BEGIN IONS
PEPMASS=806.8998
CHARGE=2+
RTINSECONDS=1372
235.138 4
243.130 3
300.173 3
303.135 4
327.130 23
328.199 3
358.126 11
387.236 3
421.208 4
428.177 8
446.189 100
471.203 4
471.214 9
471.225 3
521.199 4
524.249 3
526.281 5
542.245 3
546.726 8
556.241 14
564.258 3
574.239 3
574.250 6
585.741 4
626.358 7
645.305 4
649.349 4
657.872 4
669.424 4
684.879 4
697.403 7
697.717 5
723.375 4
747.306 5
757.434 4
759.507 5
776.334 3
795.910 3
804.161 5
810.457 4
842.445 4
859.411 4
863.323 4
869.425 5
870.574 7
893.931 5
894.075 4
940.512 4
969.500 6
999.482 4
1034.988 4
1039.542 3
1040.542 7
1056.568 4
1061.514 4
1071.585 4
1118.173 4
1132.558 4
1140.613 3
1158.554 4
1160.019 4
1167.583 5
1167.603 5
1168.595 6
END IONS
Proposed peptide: (ac)-ADEIAKAQVAQPGGDT
Posterior probability: 0.90
Molecular formula: C67H109N19O27
Theoretical neutral mass: 1611.7740 Da
Error: +6.8 ppm
Backbone bonds with an ion: 6 of 15
Protein's organism: Mus musculus
Marked peaks: 446.189 -> y5, 574.250 -> y6, 358.126 -> b3, 471.203 -> b4, 542.245 -> b5, 869.425 -> b8, 1039.542 -> b10, 1167.603 -> b11, 428.177 -> y5-H2O, 556.241 -> y6-H2O, 723.375 -> b7-H2O, 327.130 -> internal-PGGD, 328.199 -> internal-KAQ

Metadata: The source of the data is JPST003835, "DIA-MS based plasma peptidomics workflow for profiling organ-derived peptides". Source organism: Mus musculus. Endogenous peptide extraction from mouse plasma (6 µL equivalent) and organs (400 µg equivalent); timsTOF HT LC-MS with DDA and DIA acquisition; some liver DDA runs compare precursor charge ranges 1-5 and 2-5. Recorded for this sample: material: pancreas; extract: endogenous peptide extract. The samples were not digested with a protease. Spectrometer: timsTOF HT.